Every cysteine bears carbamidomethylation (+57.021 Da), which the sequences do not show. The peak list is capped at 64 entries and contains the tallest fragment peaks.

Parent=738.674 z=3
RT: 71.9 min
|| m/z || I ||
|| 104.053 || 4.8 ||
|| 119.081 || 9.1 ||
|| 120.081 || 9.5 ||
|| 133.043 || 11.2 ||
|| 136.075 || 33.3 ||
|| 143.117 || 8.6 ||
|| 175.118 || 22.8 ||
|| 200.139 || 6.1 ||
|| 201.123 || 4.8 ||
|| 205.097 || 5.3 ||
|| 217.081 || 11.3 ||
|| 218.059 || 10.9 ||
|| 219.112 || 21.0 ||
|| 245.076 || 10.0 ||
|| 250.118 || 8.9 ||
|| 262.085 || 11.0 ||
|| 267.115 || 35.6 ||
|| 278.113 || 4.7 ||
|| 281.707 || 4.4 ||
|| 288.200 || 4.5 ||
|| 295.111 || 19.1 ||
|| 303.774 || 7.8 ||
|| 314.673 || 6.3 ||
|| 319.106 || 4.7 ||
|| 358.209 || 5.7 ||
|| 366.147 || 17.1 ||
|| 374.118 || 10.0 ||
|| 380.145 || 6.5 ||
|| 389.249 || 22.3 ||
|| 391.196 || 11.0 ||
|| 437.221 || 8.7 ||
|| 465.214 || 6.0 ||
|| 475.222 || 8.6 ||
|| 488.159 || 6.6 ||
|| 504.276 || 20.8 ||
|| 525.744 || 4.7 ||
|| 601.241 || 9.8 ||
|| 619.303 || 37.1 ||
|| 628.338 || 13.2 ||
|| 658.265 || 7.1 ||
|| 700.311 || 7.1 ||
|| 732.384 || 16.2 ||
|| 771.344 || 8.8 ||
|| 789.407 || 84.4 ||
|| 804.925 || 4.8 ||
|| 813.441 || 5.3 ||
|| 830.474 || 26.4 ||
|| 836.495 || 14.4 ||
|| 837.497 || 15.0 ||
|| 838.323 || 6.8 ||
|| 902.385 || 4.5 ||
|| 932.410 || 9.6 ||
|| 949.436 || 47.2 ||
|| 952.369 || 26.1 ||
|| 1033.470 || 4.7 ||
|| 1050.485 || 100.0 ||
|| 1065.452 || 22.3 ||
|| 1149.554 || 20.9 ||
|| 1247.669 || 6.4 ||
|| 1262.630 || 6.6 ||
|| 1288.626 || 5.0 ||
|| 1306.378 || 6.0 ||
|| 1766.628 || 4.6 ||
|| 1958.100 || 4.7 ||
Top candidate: YMAVDEENLVTCGLDDTIR
Estimated confidence: very strong, 99%
Other contenders: none close
PTMs: only the fixed ones
Theoretical neutral mass: 2212.9980 Da
Intensity explained: 72%
Neutral mass: 2213.000 Da
Order not fixed by the main ion series: Y1-M2, D5-E7
Assigned peaks: imm. M at 104.05, imm. C(cam) at 133.04, imm. Y at 136.08, y_1 at 175.12, int. VT at 201.12, int. DT at 217.08, int. CG at 218.06, int. DE at 245.08, int. TC at 262.09, a_2 at 267.12, y_2 at 288.20, b_2 at 295.11, int. TCG at 319.11, b_3 at 366.15, int. DEE at 374.12, y_3 at 389.25, a_4 at 437.22, b_4 at 465.21, y_8(2+) at 475.22, int. DEEN at 488.16, y_4 at 504.28, y_9(2+) at 525.74, y_5 at 619.30, y_6 at 732.38, y_7 at 789.41, b_7 at 838.32, y_8-NH3 at 932.41, y_8 at 949.44, b_8 at 952.37, y_9 at 1050.49, b_9 at 1065.45, y_10 at 1149.55, y_11 at 1262.63

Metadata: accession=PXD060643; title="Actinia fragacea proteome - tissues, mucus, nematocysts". The sample is from Actinia fragacea. Conditions of this sample: material: nematocysts; extract: SDT buffer protein extract, trypsin digest. Digestion was done with trypsin. Tandem mass spectra were obtained on Q Exactive HF.